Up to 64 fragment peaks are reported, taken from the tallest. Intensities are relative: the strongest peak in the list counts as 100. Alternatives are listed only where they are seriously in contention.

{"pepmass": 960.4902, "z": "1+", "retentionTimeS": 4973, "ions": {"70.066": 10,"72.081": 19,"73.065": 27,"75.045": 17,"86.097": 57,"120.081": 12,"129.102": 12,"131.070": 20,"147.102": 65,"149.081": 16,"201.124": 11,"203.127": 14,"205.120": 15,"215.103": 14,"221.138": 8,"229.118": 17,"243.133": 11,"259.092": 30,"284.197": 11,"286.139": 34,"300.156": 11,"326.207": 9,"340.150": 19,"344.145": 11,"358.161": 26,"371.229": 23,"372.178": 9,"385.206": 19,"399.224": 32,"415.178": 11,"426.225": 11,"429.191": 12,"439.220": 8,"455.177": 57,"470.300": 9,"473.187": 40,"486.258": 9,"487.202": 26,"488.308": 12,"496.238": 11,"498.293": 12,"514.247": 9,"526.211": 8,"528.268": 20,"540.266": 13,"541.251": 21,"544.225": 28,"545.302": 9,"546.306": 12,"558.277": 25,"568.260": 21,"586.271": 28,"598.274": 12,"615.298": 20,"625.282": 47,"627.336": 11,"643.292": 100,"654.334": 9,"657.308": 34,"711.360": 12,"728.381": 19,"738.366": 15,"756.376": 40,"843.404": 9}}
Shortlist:
  EEVDLGISV [99%]
PTMs: none; Chemical formula: C41H69N9O17; Calculated mass: 959.4811 Da; Precursor error: +1.9 ppm; Backbone bonds with an ion: 7 of 8; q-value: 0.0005; Protein: Breast carcinoma-amplified sequence 1 (BCAS1, O75363); Species: Homo sapiens; Precursor neutral mass: 959.483 Da
Explained peaks: 643.292 b6, 455.177 b4-H2O, 86.097 immonium L/I, 625.282 b6-H2O, 756.376 b7, 473.187 b4, 286.139 int DLG, 399.224 int DLGI, 259.092 b2, 586.271 b5, 358.161 b3, 558.277 a5, 371.229 int LGIS, 568.260 b5-H2O, 615.298 a6, 72.081 immonium V, 728.381 a7, 385.206 int VDLG, 738.366 b7-H2O, 205.120 y2, 488.308 y5, 284.197 int LGI, 344.145 int EVD, 843.404 b8, 470.300 y5-H2O

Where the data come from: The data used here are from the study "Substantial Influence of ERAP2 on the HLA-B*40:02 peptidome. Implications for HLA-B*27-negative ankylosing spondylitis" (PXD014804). The specimen is from Homo sapiens. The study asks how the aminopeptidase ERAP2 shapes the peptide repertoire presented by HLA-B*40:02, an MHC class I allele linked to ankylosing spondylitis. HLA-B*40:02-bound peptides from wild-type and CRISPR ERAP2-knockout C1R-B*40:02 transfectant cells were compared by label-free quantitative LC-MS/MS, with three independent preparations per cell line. Experimental condition: strain: HMy2.C1R transfected with HLA-B*40:02; material: B lymphoblastoid cells; extract: HLA class I-bound peptides (W6/32 immunoaffinity, acid elution). Protease treatment was omitted before the peptides were measured. Instrument used: Q Exactive. Fragmentation used: HCD.